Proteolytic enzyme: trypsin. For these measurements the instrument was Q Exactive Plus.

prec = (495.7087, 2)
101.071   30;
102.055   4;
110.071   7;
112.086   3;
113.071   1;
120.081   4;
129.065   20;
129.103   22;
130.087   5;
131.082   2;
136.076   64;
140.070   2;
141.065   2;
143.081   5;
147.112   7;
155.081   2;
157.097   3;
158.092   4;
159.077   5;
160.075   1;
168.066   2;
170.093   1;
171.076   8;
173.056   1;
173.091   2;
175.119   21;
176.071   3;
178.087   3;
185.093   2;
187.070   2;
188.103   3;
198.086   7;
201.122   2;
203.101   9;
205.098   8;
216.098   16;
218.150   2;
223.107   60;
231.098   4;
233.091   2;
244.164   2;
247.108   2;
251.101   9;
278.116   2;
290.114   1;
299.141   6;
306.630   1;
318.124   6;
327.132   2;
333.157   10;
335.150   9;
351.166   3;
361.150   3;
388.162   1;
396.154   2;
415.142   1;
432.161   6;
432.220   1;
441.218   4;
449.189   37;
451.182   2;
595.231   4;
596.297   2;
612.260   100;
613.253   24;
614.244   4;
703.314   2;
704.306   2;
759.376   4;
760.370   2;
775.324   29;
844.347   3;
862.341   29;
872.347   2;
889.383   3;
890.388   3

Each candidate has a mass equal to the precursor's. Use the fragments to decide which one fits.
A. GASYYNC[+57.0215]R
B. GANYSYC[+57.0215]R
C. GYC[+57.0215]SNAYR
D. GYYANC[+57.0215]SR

A fits best. Series b and y, matched ions: 10 for A, 4 for B, 1 for C and 1 for D.

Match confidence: very strong
Peak identities: 612.260 -> y4 | 136.076 -> Imm-Y | 223.107 -> int(SY-CO) | 449.189 -> y3 | 101.071 -> a2 | 862.341 -> y6 | 775.324 -> y5 | 175.119 -> y1 | 129.065 -> b2 | 216.098 -> b3 | 251.101 -> int(SY) | 335.150 -> y2 | 198.086 -> b3-H2O | 432.161 -> y3-NH3 | 299.141 -> int(YY-CO) | 318.124 -> y2-NH3 | 159.077 -> int(AS) | 595.231 -> y4-NH3 | 158.092 -> y1-NH3 | 844.347 -> y6-H2O | 188.103 -> a3 | 112.086 -> Imm-R-NH3 | 361.150 -> b4-H2O | 278.116 -> int(YN) | 141.065 -> int(AS-H2O) | 233.091 -> int(SY-H2O) | 327.132 -> int(YY) | 131.082 -> int(AS-CO) | 306.630 -> y4 2+ | 388.162 -> y5 2+